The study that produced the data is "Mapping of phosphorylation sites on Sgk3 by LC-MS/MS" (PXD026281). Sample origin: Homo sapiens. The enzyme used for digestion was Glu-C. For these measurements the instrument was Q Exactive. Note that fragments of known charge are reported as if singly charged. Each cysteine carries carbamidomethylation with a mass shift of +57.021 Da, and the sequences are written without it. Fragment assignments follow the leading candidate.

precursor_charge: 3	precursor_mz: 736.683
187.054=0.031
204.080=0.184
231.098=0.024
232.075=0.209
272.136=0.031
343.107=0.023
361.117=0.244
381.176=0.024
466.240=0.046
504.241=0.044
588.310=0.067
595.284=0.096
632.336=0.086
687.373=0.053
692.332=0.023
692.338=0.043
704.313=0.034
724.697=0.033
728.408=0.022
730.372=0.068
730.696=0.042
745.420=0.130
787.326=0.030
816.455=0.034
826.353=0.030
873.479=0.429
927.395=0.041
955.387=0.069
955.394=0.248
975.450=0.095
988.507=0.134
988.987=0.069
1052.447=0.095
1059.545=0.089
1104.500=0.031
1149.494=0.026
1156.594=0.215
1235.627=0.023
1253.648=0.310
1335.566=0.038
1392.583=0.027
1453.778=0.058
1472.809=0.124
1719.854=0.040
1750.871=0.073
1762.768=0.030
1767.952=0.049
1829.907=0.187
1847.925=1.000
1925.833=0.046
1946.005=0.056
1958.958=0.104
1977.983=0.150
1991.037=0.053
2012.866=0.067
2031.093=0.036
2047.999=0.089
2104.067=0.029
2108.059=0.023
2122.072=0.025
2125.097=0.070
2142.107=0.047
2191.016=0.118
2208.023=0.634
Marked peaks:
204.080 → a2+
232.075 → b2+
272.136 → internal RD
343.107 → b3-H2O+
361.117 → b3+
381.176 → internal PPAD
466.240 → internal PPRD
504.241 → y4+
595.284 → internal PPRDE
632.336 → y5+
692.338 → internal PPRDEP
745.420 → y6+
816.455 → y7+
826.353 → b7+
873.479 → y8+
927.395 → a8+
955.394 → b8+
988.507 → y9+
988.987 → y18++
1052.447 → b9+
1059.545 → y10+
1149.494 → b10+
1156.594 → y11+
1235.627 → y12-H2O+
1253.648 → y12+
1335.566 → b12+
1392.583 → b13+
1750.871 → y16+
1829.907 → y17-H2O+
1847.925 → y17+
1958.958 → y18-H2O+
2047.999 → y19+
2208.023 → parent+
Top candidate: CAEPPRDEPPADGALKRAEE
Assignment confidence: very high, 99%
Monoisotopic mass: 2207.0277 Da
Matched intensity: 75%
Cleavages seen: 14 of 19
Source protein: Serine/threonine-protein phosphatase 5 (PPP5C, P53041)
Protein positions: 11-30
Order not fixed by the main ion series: P5-D7, R17-E20